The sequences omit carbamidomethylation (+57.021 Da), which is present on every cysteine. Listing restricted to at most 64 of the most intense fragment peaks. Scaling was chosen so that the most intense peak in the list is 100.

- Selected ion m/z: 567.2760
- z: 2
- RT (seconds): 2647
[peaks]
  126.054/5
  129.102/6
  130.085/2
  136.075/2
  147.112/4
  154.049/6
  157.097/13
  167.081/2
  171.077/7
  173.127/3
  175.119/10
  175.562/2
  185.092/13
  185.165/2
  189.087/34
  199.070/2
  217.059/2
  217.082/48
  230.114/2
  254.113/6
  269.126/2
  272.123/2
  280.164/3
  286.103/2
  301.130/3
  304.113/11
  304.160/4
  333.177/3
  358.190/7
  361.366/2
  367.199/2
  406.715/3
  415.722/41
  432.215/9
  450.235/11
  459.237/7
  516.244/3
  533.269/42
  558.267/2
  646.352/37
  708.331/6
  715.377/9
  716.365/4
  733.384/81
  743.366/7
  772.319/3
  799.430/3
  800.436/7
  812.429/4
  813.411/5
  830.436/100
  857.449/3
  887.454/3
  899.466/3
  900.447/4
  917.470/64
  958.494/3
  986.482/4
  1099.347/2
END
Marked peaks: y1 = 175.119 | y2 = 304.160 | y3 = 432.215 | y4 = 533.269 | y5 = 646.352 | y6 = 733.384 | y6^2 = 367.199 | y7 = 830.436 | y7^2 = 415.722 | y8 = 917.470 | y8^2 = 459.237 | b2 = 217.082 | b3 = 304.113 | y4-17 = 516.244 | y6-18 = 715.377 | y6-17 = 716.365 | y6-18^2 = 358.190 | y7-18 = 812.429 | y7-17 = 813.411 | y7-18^2 = 406.715 | y8-18 = 899.466 | y8-17 = 900.447 | y8-18^2 = 450.235 | b2-18 = 199.070 | b3-18 = 286.103 | a2 = 189.087 | precursor-18^2 = 558.267 | int SP-28 = 157.097 | int SP-18 = 167.081 | int SP = 185.092 | int TQ = 230.114 | int SPS-18 = 254.113 | int SPS = 272.123
Proposed sequence: SESPSLTQER (very strong, 99%)
Chemical formula: C45H76N14O20 | Share of listed intensity explained: 86% | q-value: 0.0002 | Protein: Fanconi anemia group D2 protein (FANCD2, Q9BXW9) | Position in protein: 590-599 | Measured neutral mass: 1132.537 Da

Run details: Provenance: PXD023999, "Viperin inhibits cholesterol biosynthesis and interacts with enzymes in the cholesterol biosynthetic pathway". Sample source (organism): Homo sapiens. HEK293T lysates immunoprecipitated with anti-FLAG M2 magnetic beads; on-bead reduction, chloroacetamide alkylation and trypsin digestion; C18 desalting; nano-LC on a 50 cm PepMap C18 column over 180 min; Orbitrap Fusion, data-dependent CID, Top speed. Conditions of this sample: strain: HEK293T; material: cells; genotype: 3x-FLAG-viperin overexpression; treatment: anti-FLAG pull-down; extract: anti-FLAG immunoprecipitation. Protein cleavage by trypsin. Acquisition details: instrument Orbitrap Fusion, fragmentation HCD.